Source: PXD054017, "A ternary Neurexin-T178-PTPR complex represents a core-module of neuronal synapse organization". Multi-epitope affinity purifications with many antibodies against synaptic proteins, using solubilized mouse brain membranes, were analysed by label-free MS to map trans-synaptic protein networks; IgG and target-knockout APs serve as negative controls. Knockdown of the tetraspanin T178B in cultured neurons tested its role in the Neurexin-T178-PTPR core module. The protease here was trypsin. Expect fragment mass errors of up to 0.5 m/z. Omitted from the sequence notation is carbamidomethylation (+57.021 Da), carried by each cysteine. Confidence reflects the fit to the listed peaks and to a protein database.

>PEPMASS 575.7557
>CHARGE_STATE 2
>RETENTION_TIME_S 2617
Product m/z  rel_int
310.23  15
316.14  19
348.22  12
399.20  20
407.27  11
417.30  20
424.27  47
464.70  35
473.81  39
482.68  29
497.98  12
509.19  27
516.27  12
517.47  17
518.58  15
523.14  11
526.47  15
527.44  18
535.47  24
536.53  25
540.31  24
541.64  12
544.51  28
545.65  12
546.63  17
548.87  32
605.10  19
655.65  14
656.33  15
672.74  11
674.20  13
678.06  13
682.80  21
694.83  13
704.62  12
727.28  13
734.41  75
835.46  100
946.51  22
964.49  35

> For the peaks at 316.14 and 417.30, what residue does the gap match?
Gap of 101.16 observed, consistent with residue mass 101.05 for threonine (T).

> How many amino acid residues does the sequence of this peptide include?
It contains 9 residues.

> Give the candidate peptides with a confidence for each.
DAETYFNYK (99%)

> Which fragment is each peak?
310.23 y2 | 316.14 b3 | 399.20 b4-H2O | 407.27 y3-NH3 | 417.30 b4 | 424.27 y3 | 473.81 y7-H2O++ | 727.28 b6 | 734.41 y5 | 835.46 y6 | 946.51 y7-H2O | 964.49 y7

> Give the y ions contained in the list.
y2, y3, y5, y6 and y7.

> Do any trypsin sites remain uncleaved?
There are none.

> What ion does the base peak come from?
Assignment for m/z 835.46: y6, i.e. the last 6 residues (TYFNYK), charge 1+.